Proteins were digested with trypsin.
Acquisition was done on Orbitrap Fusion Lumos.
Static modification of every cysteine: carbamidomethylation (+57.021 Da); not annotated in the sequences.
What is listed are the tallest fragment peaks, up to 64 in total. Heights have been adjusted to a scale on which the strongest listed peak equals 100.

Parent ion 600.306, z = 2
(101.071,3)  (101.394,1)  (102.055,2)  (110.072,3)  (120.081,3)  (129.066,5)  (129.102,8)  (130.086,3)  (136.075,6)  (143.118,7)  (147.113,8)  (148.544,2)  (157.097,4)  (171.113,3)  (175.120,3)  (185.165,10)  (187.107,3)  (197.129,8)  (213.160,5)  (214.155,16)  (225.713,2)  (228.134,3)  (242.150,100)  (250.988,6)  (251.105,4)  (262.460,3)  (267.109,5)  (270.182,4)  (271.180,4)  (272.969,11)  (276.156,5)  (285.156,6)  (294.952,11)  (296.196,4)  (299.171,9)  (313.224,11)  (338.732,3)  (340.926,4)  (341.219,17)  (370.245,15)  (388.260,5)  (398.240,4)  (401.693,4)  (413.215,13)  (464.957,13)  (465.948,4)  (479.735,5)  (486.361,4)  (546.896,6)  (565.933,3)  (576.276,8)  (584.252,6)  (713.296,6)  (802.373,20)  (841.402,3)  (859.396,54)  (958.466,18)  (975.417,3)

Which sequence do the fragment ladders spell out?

A neutral mass of 1198.597 Da follows from the precursor at m/z 600.306 with charge 2+.

y series, read from the C-terminus, starting from water plus a proton (19.018):
y1 147.113: +128.095 = K
y2 276.156: +129.043 = E
y3 413.215: +137.059 = H
y4 576.276: +163.061 = Y
y6 802.373: +226.097 = a gap, perhaps E + P
y7 859.396: +57.023 = G
y8 958.466: +99.070 = V
Spacing between the final y ion and MH+: 241.14 = a gap, perhaps L/I + Q

Beginning at a proton (1.007), read the b ions from the N-terminus:
b ion 129.066: +128.059 = a gap, perhaps Q, or A + G
b ion 242.150: +113.084 = L/I
b ion 341.219: +99.069 = V
b ion 398.240: +57.021 = G

Sequence with mass gaps: <gap 128.059>LVG<gap 226.097>YHEK. Mass does not tell L from I, so L stands for either.

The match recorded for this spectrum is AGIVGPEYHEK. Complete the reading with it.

AG weighs 128.059, for the gap of 128.059.
PE weighs 226.095, for the gap of 226.097.
The whole peptide comes to 1198.598 Da, against 1198.597 measured.

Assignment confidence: near certain, 99%
Labelled peaks: 147.113 is y1; 276.156 is y2; 413.215 is y3; 576.276 is y4; 802.373 is y6; 401.693 is y6^2; 859.396 is y7; 958.466 is y8; 479.735 is y8^2; 129.066 is b2; 242.150 is b3; 341.219 is b4; 398.240 is b5; 129.102 is y1-H2O; 130.086 is y1-NH3; 101.071 is a2; 214.155 is a3; 313.224 is a4; 370.245 is a5; 143.118 is int(GI-CO); 157.097 is int(VG); 171.113 is int(GI); 185.165 is int(IV-CO); 213.160 is int(IV); 267.109 is int(HE); 270.182 is int(GIV); 102.055 is imm E; 110.072 is imm H; 136.075 is imm Y